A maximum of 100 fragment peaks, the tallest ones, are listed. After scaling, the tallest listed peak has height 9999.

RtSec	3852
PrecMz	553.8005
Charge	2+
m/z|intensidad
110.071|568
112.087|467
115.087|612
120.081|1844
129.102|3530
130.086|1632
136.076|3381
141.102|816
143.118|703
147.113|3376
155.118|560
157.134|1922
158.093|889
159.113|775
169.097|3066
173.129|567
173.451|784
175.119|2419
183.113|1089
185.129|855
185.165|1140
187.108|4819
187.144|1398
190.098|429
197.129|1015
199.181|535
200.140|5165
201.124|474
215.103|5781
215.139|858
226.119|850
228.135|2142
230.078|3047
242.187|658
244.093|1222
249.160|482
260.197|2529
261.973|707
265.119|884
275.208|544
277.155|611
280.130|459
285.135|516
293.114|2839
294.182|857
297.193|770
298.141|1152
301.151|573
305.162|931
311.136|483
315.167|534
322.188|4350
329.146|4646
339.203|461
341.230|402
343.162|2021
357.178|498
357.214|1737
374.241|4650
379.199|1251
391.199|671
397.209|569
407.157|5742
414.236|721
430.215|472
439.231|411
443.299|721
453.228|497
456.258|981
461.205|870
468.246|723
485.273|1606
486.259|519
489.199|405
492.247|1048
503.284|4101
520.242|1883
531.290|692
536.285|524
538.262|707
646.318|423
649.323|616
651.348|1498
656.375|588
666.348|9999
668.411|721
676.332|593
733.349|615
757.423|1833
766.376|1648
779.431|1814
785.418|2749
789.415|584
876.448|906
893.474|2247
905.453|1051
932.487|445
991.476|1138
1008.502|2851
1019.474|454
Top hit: ALRDLSEFR (confident, 99%)
Modifications: none
Calculated monoisotopic mass: 1105.5880 Da
Mass error: -1.4 ppm
Explained intensity: 18%
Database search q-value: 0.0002
Species: Fusobacterium nucleatum
Measured neutral mass: 1105.586 Da
Peak annotations: 175.119: y1, 322.188: y2, 538.262: y4, 651.348: y5, 766.376: y6, 185.129: b2, 341.230: b3, 456.258: b4, 656.375: b6, 785.418: b7, 932.487: b8, 158.093: y1-NH3, 305.162: y2-NH3, 905.453: y7-NH3, 453.228: y7-NH3++, 439.231: b4-NH3, 157.134: a2, 757.423: a7, 112.087: imm R-NH3, 120.081: imm F
Looks chimeric with: VDNIYENLK [z=2] - 147.113: y1, 215.103: b2, 260.197: y2, 329.146: b3, 374.241: y3, 503.284: y4, 666.348: y5, 779.431: y6, 893.474: y7, 1008.502: y8

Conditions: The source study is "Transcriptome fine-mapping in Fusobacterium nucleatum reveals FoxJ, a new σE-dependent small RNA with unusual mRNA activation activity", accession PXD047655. organism=Fusobacterium nucleatum subsp. nucleatum ATCC 23726. Sample details: strain: ATCC 23726; material: cells; genome: NZ_CP028109.1. Protease for the digest: trypsin. Precursors were fragmented using HCD; instrument: Orbitrap Fusion.